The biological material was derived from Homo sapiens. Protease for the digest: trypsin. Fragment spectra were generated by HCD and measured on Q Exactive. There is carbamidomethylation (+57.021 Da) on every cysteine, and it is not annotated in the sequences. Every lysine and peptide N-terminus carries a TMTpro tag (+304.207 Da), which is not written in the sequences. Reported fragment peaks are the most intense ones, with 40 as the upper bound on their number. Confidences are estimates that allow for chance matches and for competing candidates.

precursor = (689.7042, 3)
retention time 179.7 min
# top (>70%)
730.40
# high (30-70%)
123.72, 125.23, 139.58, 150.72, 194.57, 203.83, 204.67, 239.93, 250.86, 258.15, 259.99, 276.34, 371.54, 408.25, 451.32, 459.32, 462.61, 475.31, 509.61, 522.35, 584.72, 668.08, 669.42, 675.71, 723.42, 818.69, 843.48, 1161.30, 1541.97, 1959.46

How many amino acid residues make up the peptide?
It has 13 residues.

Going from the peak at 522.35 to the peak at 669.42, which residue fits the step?
The gap is 147.07, which matches phenylalanine (F), residue mass 147.07.

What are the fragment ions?
ion	m/z
y1	451.32
b2	475.31
y2	522.35
y3	669.42
b5-H3PO4	730.40
b6-H3PO4	843.48

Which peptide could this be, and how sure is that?
AVAS(ph)DILNMVFAK (firm)

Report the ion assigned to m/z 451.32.
The ion at m/z 451.32 is y1, corresponding to the last residue (K), charge 1+.